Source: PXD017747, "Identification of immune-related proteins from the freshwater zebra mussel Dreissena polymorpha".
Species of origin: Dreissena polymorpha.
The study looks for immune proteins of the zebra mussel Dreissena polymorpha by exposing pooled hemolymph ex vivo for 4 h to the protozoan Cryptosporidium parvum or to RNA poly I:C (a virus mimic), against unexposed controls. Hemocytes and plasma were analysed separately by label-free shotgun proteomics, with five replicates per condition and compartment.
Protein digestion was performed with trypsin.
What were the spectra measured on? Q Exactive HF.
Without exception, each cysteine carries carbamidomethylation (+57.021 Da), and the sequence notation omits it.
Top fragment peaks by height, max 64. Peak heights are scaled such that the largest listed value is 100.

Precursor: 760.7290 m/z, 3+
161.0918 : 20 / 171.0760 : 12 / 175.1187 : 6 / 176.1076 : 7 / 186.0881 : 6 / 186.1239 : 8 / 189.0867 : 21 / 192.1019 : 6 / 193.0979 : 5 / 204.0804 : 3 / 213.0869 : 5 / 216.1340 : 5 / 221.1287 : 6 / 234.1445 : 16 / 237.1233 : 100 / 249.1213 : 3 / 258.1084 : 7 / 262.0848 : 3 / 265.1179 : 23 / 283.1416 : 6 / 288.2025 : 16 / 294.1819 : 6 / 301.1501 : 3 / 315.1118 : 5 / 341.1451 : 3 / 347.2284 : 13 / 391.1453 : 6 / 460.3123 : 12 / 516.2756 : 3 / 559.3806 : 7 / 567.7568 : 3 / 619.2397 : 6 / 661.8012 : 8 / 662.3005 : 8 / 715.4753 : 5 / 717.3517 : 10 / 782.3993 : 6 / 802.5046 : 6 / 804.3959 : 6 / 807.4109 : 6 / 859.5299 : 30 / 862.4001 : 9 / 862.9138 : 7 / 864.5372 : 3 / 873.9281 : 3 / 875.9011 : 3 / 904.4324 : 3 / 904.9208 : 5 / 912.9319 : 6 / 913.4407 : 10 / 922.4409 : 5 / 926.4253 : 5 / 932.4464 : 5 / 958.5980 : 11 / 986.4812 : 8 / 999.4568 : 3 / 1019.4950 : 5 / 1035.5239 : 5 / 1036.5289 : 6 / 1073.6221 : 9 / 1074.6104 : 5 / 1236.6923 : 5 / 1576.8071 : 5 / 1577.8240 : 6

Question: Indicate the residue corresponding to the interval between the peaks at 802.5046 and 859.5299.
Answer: The residue matching the gap of 57.0253 is glycine (G), residue mass 57.0215.

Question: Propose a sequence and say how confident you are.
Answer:
- STSDGKKPDQYDVGSGVVLLSK	99%

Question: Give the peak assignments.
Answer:
y2 234.1445
y3 347.2284
y4 460.3123
y5 559.3806
y7 715.4753
y8 802.5046
y9 859.5299
y10 958.5980
y11 1073.6221
y12 1236.6923
y15 1576.8071
b2 189.0867
b4 391.1453
b12 2+ 661.8012
y2-H2O 216.1340
b2-H2O 171.0760
b3-H2O 258.1084
a2 161.0918
internal DGK 301.1501
internal PDQ 341.1451
internal PDQYD 619.2397
b12 2+ isotope 662.3005
y15 isotope 1577.8240

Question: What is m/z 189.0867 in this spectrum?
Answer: The ion observed at m/z 189.0867 is b2. It represents the first 2 residues (ST), charge 1+.

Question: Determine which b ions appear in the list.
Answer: b2, b4 and b12.

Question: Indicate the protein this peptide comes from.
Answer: Uncharacterized protein (DPMN_074240, A0A9D4BDW3), residues 440 to 461.